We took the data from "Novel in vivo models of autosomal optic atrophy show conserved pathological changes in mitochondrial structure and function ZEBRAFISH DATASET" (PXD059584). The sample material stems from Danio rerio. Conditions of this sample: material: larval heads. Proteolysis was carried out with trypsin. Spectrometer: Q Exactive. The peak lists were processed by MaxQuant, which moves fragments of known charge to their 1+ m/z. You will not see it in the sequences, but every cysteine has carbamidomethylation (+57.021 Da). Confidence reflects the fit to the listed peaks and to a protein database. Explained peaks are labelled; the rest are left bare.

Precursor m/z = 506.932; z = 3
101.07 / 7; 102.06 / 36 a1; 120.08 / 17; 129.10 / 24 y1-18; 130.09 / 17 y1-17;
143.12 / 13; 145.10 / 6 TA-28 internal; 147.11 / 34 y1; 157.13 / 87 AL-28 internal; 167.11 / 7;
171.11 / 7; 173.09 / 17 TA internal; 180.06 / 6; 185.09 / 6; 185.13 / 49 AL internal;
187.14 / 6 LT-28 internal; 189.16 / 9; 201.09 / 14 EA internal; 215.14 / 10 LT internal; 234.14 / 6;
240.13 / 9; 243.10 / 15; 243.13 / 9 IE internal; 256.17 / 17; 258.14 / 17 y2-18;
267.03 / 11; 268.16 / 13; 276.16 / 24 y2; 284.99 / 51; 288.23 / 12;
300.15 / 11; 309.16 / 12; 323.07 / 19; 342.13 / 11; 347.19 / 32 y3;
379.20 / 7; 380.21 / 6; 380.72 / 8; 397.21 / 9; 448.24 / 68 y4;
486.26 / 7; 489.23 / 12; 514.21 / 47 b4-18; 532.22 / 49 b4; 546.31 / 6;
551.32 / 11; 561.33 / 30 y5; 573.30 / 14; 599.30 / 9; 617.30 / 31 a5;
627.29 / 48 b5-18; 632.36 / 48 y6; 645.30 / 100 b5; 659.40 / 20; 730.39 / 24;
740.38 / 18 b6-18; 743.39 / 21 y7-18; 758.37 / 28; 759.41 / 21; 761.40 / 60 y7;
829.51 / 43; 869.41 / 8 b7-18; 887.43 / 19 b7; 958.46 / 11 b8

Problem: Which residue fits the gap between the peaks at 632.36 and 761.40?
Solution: A difference of 129.04 is observed; it matches glutamate (E), residue mass 129.04.

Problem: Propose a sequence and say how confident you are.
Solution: EMRDLIEALTAEK (99%)

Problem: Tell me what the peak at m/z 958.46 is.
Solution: Peak m/z 958.46 -> b8: the first 8 residues (EMRDLIEA), charge 1+.

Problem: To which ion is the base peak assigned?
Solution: Assignment for m/z 645.30: b5, i.e. the first 5 residues (EMRDL), charge 1+.

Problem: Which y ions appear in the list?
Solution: y1, y2, y3, y4, y5, y6 and y7.